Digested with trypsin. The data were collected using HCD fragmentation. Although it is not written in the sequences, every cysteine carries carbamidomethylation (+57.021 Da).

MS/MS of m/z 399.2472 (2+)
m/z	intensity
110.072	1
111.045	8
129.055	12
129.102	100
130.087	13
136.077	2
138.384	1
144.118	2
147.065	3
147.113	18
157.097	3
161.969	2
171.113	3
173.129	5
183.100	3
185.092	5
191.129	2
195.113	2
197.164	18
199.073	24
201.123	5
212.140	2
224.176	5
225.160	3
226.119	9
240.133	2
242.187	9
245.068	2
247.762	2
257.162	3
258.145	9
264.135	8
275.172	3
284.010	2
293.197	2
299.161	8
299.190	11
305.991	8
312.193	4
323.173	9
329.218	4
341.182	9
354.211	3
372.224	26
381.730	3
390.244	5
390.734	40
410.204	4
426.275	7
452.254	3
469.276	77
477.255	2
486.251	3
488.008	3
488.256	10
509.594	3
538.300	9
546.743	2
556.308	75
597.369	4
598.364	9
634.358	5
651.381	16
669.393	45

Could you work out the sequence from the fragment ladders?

The uncharged mass of the precursor at m/z 399.2472 (2+) is 796.480 Da.

y ladder from the C-terminus, baseline water + proton = 19.018:
y1 147.113: +128.095 = K
y2 275.172: +128.059 = Q
y3 372.224: +97.052 = P
y4 469.276: +97.052 = P
y5 556.308: +87.032 = S
y6 669.393: +113.085 = L/I
Interval from the last y ion to the full peptide (MH+): 128.09 = K

b series, N-terminal end first, starting from the mass of a proton (1.007):
b2 242.187: +241.180 = a gap, perhaps K + L/I
b3 329.218: +87.031 = S
b4 426.275: +97.057 = P
b6 651.381: +225.106 = a gap, perhaps P + Q
Interval from the last b ion to the full peptide (MH+ less H2O): 128.10 = K

The peptide in the match is KLSPPQK, at 796.481 Da by calculation. The ladders do not distinguish L from I.

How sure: high
Peak labels: 147.113 [y1+]; 275.172 [y2+]; 372.224 [y3+]; 469.276 [y4+]; 556.308 [y5+]; 669.393 [y6+]; 242.187 [b2+]; 329.218 [b3+]; 426.275 [b4+]; 651.381 [b6+]; 129.102 [y1-H2O+]; 130.087 [y1-NH3+]; 257.162 [y2-H2O+]; 258.145 [y2-NH3+]; 354.211 [y3-H2O+]; 452.254 [y4-NH3+]; 538.300 [y5-H2O+]; 224.176 [b2-H2O+]; 225.160 [b2-NH3+]; 312.193 [b3-NH3+]; 634.358 [b6-NH3+]; 390.244 [precursor-H2O++]; 390.734 [precursor-NH3++]; 157.097 [int(SP-CO)]; 173.129 [int(LS-CO)]; 185.092 [int(SP)]; 195.113 [int(PP)]; 201.123 [int(LS)]; 226.119 [int(PQ)]; 323.173 [int(PPQ)]; 410.204 [int(SPPQ)]